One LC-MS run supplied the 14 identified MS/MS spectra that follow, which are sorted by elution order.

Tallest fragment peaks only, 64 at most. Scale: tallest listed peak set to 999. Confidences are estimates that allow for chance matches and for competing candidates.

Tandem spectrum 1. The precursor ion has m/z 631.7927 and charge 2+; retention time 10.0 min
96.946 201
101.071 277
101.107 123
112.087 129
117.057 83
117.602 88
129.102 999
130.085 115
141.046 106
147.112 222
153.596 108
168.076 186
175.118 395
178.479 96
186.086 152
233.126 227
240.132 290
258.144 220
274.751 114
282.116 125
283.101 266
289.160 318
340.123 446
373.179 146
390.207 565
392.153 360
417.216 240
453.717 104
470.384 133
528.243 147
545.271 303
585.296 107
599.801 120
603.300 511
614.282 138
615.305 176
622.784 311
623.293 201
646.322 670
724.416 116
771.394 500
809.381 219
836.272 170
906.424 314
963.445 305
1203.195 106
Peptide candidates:
1. QGNGPYTQQGGR (0.99)
Assignments:
175.118,y1
289.160,y3
417.216,y4
545.271,y5
646.322,y6
809.381,y7
906.424,y8
453.717,y8++
963.445,y9
186.086,b2
528.243,y5-NH3
168.076,b2-H2O
282.116,b3-H2O
283.101,b3-NH3
340.123,b4-NH3
101.071,a1
622.784,p-H2O++
112.087,R-NH3 immonium

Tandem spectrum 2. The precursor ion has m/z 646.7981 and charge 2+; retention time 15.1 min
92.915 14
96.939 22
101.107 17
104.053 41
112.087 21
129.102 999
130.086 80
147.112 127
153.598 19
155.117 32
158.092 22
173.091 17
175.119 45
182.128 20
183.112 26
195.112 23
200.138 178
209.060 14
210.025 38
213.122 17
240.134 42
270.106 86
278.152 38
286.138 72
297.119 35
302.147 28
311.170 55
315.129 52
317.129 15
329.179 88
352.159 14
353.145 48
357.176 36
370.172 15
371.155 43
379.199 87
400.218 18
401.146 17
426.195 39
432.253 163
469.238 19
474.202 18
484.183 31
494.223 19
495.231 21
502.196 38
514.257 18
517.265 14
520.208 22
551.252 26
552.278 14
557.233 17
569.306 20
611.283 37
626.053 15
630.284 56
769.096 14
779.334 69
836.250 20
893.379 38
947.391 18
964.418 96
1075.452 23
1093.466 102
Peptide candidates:
1. AKEANMPGDTMK (0.99)
Assignments:
147.112,y1
278.152,y2
379.199,y3
494.223,y4
551.252,y5
779.334,y7
893.379,y8
964.418,y9
1093.466,y10
611.283,y11++
200.138,b2
329.179,b3
400.218,b4
514.257,b5
129.102,y1-H2O
130.086,y1-NH3
630.284,y6-H2O
947.391,y9-NH3
474.202,y9-NH3++
1075.452,y10-H2O
182.128,b2-H2O
183.112,b2-NH3
311.170,b3-H2O
270.106,PGD internal
297.119,EAN-H2O internal
315.129,EAN internal
371.155,PGDT internal
401.146,MPGD internal
502.196,PGDTM internal
101.107,K immonium
104.053,M immonium

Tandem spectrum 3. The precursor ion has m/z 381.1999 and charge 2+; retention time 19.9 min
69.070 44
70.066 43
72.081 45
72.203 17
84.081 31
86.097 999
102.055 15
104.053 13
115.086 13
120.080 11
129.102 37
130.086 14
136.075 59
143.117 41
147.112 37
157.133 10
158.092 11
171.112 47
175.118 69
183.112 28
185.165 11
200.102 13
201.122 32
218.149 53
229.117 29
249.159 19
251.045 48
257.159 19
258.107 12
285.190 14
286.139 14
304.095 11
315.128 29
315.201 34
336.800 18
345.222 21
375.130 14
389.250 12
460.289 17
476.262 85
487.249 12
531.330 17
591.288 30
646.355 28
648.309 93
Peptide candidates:
1. IGDMAVR (0.99)
Assignments:
175.118,y1
345.222,y3
476.262,y4
591.288,y5
648.309,y6
171.112,b2
286.139,b3
158.092,y1-NH3
257.159,y2-NH3
143.117,a2
304.095,GDM internal
375.130,GDMA internal
72.081,V immonium
86.097,L/I immonium
104.053,M immonium

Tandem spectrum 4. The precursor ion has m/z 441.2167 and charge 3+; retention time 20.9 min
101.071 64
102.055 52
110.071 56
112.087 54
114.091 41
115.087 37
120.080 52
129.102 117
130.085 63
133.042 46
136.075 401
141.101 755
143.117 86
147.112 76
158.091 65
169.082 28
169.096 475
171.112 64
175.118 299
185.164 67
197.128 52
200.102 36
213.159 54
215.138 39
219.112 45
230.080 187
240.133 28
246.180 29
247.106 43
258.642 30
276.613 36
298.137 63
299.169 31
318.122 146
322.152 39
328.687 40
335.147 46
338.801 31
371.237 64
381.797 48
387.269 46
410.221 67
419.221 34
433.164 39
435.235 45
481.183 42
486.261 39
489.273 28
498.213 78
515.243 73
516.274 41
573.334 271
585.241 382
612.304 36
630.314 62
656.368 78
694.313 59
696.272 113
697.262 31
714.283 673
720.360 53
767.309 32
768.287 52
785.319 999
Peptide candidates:
1. KEQELGSDLM[Oxidation]R (0.90)
Assignments:
175.118,y1
322.152,y2
435.235,y3
694.313,y6
515.243,b4
158.091,y1-NH3
371.237,y3-CH4SO
486.261,y4-CH4SO
630.314,y6-CH4SO
240.133,b2-H2O
498.213,b4-NH3
101.071,Q immonium
102.055,E immonium
112.087,R-NH3 immonium

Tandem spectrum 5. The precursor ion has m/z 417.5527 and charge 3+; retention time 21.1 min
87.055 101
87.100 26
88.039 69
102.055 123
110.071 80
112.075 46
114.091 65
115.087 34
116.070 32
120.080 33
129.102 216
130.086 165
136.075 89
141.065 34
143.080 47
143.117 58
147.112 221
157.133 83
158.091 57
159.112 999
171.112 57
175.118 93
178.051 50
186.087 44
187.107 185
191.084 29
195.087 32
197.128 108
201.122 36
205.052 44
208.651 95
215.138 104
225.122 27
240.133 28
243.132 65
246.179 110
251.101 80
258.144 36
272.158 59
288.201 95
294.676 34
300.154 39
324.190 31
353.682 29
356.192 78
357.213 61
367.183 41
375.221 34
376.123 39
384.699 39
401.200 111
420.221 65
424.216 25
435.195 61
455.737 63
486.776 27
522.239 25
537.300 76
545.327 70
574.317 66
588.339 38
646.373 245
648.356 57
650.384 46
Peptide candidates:
1. DYRVEGDLRK (0.99)
Assignments:
147.112,y1
208.651,y3++
588.339,y5
294.676,y5++
486.776,y8++
435.195,b3
129.102,y1-H2O
130.086,y1-NH3
88.039,a1
251.101,a2
102.055,E immonium
136.075,Y immonium

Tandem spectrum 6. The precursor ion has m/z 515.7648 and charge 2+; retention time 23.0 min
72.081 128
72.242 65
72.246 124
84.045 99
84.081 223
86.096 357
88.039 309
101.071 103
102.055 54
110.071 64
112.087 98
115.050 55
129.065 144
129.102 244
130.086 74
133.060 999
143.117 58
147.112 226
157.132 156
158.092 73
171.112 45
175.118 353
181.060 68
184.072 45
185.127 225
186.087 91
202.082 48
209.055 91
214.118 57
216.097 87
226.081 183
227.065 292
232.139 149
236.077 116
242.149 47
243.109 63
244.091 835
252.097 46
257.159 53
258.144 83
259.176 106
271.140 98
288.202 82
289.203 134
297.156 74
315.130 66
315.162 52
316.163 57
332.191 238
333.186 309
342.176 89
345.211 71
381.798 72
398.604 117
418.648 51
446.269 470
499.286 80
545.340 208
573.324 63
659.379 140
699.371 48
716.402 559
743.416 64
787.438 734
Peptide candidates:
1. DQAGNVITGR (0.99)
Assignments:
175.118,y1
232.139,y2
333.186,y3
446.269,y4
545.340,y5
659.379,y6
716.402,y7
787.438,y8
244.091,b2
315.130,b3
158.092,y1-NH3
316.163,y3-NH3
699.371,y7-NH3
226.081,b2-H2O
227.065,b2-NH3
88.039,a1
216.097,a2
129.065,AG internal
214.118,NV internal
243.109,AGN internal
271.140,GNV internal
342.176,AGNV internal
72.081,V immonium
84.045,Q-NH3 immonium
86.096,L/I immonium
101.071,Q immonium
112.087,R-NH3 immonium

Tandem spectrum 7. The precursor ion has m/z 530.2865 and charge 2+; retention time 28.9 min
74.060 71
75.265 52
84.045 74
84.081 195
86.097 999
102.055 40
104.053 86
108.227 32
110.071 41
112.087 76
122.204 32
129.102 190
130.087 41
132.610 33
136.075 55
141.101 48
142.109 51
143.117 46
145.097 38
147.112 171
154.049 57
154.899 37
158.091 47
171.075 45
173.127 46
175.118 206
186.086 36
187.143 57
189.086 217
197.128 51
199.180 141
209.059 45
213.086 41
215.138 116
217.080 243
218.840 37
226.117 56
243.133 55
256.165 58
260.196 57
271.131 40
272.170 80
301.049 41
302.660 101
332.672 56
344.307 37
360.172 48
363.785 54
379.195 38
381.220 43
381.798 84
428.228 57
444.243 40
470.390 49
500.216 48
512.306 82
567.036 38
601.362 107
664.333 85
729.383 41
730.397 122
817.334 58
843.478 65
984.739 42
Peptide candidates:
1. SEIEAAQLAK (0.90)
Assignments:
147.112,y1
601.362,y6
730.397,y7
843.478,y8
217.080,b2
129.102,y1-H2O
130.087,y1-NH3
189.086,a2
84.045,E-H2O immonium
84.081,K-NH3 immonium
86.097,L/I immonium
102.055,E immonium

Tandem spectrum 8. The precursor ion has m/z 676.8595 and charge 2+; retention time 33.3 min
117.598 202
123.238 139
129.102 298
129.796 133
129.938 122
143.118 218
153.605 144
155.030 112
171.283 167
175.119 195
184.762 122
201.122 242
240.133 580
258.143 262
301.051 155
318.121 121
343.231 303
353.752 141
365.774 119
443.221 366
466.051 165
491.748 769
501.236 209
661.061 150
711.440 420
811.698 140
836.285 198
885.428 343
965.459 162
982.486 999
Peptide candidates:
1. VTGIPPAEEQGVR (0.90)
Assignments:
175.119,y1
885.428,y8
443.221,y8++
982.486,y9
491.748,y9++
201.122,b2
258.143,b3
965.459,y9-NH3
240.133,b3-H2O

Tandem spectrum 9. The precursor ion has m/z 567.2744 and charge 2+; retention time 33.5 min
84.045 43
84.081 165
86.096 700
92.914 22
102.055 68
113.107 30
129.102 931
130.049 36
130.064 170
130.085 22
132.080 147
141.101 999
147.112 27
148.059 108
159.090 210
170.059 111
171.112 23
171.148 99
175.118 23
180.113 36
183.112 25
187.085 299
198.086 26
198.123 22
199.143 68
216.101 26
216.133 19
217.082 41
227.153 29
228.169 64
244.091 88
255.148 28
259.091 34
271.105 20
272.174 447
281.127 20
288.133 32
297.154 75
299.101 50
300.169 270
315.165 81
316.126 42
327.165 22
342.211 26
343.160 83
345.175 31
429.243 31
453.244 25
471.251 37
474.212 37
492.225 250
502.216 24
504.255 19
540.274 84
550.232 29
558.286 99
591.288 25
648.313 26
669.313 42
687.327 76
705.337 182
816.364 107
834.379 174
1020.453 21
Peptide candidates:
1. LWEGGVKSEE (0.99)
Assignments:
148.059,y1
492.225,y4
591.288,y5
648.313,y6
705.337,y7
834.379,y8
1020.453,y9
300.169,b2
130.049,y1-H2O
259.091,y2-H2O
474.212,y4-H2O
687.327,y7-H2O
816.364,y8-H2O
502.216,y9-NH3++
272.174,a2
244.091,EGG internal
327.165,KSE-H2O internal
342.211,GGVK internal
343.160,EGGV internal
345.175,KSE internal
84.045,E-H2O immonium
84.081,K-NH3 immonium
86.096,L/I immonium
102.055,E immonium
159.090,W immonium

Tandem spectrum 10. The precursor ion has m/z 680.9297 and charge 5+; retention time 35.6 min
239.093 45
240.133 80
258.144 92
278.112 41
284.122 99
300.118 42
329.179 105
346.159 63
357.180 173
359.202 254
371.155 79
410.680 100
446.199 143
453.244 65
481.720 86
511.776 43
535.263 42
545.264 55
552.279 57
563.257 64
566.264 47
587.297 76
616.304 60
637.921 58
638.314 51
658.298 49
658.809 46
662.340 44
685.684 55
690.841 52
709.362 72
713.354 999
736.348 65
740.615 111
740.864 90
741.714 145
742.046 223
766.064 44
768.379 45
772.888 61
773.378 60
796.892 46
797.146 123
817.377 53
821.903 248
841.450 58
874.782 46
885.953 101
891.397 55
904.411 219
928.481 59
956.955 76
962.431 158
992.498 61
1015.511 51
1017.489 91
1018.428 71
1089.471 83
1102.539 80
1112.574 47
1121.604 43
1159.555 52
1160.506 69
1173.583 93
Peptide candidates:
1. ESPEGAAHQEAAPAAGGVKPSDAVASSSKPAADSPR (0.90)
Assignments:
359.202,y3
545.264,y5
616.304,y6
713.354,y7
357.180,y7++
841.450,y8
928.481,y9
1015.511,y10
1102.539,y11
1173.583,y12
587.297,y12++
773.378,y16++
821.903,y17++
885.953,y18++
992.498,y21++
685.684,y22+++
709.362,y23+++
741.714,y24+++
874.782,y28+++
1018.428,b10-H2O
1160.506,b12-H2O
240.133,AAP internal
258.144,VAS internal
284.122,PEG internal
300.118,PSD internal
329.179,AVAS internal
371.155,SPEG internal
453.244,PAAGGV internal
563.257,PEGAAH internal
742.046,y24+++ iso1

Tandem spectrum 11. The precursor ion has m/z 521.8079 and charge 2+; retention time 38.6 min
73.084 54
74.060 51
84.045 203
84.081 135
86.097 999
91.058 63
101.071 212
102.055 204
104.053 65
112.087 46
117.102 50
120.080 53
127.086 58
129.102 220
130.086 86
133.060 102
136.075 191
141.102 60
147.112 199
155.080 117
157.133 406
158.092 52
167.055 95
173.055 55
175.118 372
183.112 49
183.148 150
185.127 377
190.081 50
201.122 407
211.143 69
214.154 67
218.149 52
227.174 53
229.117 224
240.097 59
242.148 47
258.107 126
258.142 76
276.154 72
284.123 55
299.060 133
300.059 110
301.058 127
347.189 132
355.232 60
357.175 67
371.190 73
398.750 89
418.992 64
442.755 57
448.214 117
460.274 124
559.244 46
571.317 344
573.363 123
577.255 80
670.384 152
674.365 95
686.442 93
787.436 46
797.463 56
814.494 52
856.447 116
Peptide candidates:
1. VEQILLAEK (0.99)
Assignments:
147.112,y1
276.154,y2
347.189,y3
460.274,y4
573.363,y5
686.442,y6
814.494,y7
229.117,b2
357.175,b3
129.102,y1-H2O
130.086,y1-NH3
258.142,y2-H2O
797.463,y7-NH3
398.750,y7-H2O++
201.122,a2
355.232,QIL internal
371.190,EQI internal
84.045,E-H2O immonium
84.081,K-NH3 immonium
86.097,L/I immonium
101.071,Q immonium
102.055,E immonium

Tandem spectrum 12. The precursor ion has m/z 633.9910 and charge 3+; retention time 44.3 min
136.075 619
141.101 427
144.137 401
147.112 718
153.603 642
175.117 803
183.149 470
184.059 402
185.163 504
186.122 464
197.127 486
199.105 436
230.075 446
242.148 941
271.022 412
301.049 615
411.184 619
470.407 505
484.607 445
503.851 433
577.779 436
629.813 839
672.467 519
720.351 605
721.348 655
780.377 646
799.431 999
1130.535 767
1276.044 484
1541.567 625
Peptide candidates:
1. GALVSDVKEDSPADQAGLK (0.90)
Assignments:
147.112,y1
799.431,y8
1130.535,y11
629.813,y12++
780.377,y15++
242.148,b3

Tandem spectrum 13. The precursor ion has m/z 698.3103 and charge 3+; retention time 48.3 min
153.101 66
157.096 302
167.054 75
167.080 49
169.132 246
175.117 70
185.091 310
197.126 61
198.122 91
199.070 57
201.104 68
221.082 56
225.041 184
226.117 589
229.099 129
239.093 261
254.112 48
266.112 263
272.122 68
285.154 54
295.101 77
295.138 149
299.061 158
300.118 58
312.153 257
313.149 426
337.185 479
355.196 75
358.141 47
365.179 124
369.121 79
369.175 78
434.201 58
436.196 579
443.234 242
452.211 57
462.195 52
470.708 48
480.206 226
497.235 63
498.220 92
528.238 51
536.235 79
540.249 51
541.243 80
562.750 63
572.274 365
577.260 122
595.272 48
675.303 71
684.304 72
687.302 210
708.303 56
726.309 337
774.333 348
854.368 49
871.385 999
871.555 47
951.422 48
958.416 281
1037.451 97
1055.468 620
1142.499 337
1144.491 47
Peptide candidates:
1. EGPVDPMPQSPSPSDEGGGPR (0.99)
Assignments:
175.117,y1
443.234,y5
572.274,y6
687.302,y7
774.333,y8
871.385,y9
436.196,y9++
958.416,y10
1055.468,y11
528.238,y11++
1142.499,y12
684.304,y14++
498.220,b5
595.272,b6
726.309,b7
951.422,b9
470.708,y10-H2O++
1037.451,y11-H2O
562.750,y12-H2O++
675.303,y14-H2O++
266.112,b3-H2O
365.179,b4-H2O
480.206,b5-H2O
577.260,b6-H2O
708.303,b7-H2O
157.096,SP-CO internal
167.080,SP-H2O internal
169.132,PV-CO internal
185.091,SP internal
197.126,PV internal
198.122,PQ-CO internal
201.104,PM-CO internal
226.117,PQ internal
229.099,PM internal
254.112,SPS-H2O internal
272.122,SPS internal
295.138,PQS-H2O internal
300.118,PSD internal
312.153,PVD internal
313.149,PQS internal
369.175,GPVD internal
497.235,PQSPS internal
540.249,PVDPM internal
541.243,PMPQS internal

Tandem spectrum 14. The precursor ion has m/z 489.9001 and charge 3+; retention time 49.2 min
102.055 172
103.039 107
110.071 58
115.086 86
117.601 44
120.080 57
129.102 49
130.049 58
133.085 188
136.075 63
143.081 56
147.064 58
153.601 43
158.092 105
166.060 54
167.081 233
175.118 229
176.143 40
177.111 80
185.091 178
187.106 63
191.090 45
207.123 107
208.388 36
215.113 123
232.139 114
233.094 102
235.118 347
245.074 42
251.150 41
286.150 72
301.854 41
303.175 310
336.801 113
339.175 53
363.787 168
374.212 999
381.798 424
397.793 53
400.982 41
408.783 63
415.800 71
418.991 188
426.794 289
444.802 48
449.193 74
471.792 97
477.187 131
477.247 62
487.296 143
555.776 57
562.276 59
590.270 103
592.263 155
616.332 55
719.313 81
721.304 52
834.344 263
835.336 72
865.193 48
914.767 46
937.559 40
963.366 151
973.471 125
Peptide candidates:
1. EMPHLEDEIAAGR (0.99)
Assignments:
175.118,y1
232.139,y2
303.175,y3
374.212,y4
487.296,y5
616.332,y6
555.776,y10++
158.092,y1-NH3
215.113,y2-NH3
286.150,y3-NH3
477.187,b4-H2O
590.270,b5-H2O
719.313,b6-H2O
834.344,b7-H2O
102.055,a1
233.094,a2
115.086,AA-CO internal
143.081,AA internal
207.123,PH-CO internal
235.118,PH internal
245.074,ED internal
251.150,HL internal
110.071,H immonium

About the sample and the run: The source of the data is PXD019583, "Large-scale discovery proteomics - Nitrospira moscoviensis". The sample comes from Nitrospira moscoviensis. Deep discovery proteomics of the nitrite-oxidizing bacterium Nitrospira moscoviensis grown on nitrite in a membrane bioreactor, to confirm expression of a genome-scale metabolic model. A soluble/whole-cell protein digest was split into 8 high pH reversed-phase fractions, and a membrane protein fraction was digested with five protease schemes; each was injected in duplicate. Conditions of this sample: run type: fraction series; strain: M-1; genome: NZ_CP011801.1; material: cells; medium: NOB mineral salts medium with nitrite; setting: membrane bioreactor, steady state; extract: soluble protein fraction, high pH reversed-phase fractionated; fraction: high pH fraction 2. Digested with trypsin. Source instrument: Q Exactive.